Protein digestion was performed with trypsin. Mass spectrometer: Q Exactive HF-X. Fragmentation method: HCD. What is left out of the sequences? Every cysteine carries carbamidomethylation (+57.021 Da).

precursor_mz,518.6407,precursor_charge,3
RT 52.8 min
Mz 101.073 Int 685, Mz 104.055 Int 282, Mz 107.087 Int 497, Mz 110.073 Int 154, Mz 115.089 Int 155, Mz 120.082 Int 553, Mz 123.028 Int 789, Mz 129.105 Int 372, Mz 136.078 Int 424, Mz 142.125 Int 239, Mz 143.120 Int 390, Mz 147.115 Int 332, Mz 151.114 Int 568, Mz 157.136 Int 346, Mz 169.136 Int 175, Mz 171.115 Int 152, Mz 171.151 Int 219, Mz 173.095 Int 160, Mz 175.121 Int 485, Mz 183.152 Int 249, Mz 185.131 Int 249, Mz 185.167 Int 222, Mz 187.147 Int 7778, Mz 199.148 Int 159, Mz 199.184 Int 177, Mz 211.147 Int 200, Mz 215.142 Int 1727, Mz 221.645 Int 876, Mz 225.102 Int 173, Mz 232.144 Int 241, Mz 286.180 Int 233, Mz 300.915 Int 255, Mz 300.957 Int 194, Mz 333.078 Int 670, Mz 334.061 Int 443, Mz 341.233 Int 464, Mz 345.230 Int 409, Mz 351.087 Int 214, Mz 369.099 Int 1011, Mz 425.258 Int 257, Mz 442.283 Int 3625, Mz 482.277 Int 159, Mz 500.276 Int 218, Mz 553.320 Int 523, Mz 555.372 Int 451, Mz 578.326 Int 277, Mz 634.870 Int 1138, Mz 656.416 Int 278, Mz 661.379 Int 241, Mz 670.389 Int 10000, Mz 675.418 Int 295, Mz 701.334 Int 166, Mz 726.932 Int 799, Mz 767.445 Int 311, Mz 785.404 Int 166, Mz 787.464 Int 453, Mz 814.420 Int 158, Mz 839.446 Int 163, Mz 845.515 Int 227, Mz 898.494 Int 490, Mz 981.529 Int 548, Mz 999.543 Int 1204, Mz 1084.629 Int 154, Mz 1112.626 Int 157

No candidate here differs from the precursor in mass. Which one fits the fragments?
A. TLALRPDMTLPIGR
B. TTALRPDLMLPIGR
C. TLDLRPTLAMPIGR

Candidate A: TLALRPDMTLPIGR. Matching b and y ions: 19 for A, 10 for B and 9 for C.

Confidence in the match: very strong
Ion assignments: 670.39 is y12^2 | 187.15 is a2 | 442.28 is y4 | 215.14 is b2 | 999.54 is b9 | 634.87 is y11^2 | 221.65 is y4^2 | 726.93 is y13^2 | 981.53 is b9-18 | 898.49 is b8 | 175.12 is y1 | 341.23 is internal-ALR | 787.46 is y7 | 555.37 is b5 | 345.23 is y3 | 143.12 is internal-IG-28 | 157.14 is internal-LA-28 | 767.45 is b7 | 104.06 is imm M | 656.42 is y6 | 578.33 is y10^2 | 425.26 is y4-17 | 185.13 is internal-LA | 183.15 is internal-LP-28 | 232.14 is y2 | 661.38 is y12-18^2 | 286.18 is b3 | 500.28 is b9^2 | 211.15 is internal-LP | 482.28 is internal-LRPD | 1112.63 is b10 | 1084.63 is a10 | 171.12 is internal-IG